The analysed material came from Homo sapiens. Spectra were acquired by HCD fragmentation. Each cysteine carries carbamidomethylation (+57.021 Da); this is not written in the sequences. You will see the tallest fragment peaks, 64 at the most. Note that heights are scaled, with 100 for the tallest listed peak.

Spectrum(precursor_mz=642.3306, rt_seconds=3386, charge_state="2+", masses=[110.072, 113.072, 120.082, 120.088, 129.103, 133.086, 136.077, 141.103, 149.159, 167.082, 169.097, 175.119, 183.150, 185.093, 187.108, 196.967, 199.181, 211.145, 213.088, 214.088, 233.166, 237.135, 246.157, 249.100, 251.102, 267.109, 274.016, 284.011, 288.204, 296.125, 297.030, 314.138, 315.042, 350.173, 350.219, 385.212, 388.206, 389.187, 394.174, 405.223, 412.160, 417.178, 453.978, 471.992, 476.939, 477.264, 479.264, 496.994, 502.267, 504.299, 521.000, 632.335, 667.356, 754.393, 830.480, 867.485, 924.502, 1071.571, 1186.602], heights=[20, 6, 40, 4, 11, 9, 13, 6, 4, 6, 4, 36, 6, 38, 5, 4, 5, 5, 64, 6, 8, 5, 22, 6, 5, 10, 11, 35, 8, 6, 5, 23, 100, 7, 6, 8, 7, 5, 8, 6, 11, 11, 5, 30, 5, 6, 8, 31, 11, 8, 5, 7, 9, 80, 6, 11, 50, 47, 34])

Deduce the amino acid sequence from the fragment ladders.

The precursor ion at m/z 642.3306 carries charge 2+, so its neutral mass is 1282.647 Da.

y series read C-terminus first; origin at water plus a proton (19.018):
y1 175.119: +156.101 = R
y? 504.299: +329.180 = an unassigned stretch
y? 667.356: +163.057 = Y
y? 754.393: +87.037 = S
y? 867.485: +113.092 = L/I
y? 924.502: +57.017 = G
y? 1071.571: +147.069 = F
y? 1186.602: +115.031 = D
End of the y ladder to MH+: 97.05 = P

Series: b; read from: N-terminus; start: a proton (1.007):
b2 213.088: +212.081 = tentatively D + P, order unknown
b4 417.178: +204.090 = tentatively F + G, order unknown

Putting the steps together: PDFGLSY[gap 329.180]R. This is not a full sequence. Each L may be isoleucine.

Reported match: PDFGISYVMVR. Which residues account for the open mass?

The gap of 329.180 is VMV, calculated 329.177.
The whole peptide comes to 1282.638 Da, against 1282.647 measured.

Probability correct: 99%
Explained peaks: 754.393 is y6, 213.088 is b2, 924.502 is y8, 1071.571 is y9, 120.082 is immonium F, 185.093 is a2, 175.119 is y1, 1186.602 is y10, 136.077 is immonium Y, 417.178 is b4, 867.485 is y7, 667.356 is y5, 504.299 is y4, 350.173 is int. SYV, 388.206 is y3-NH3, 389.187 is a4, 251.102 is int. SY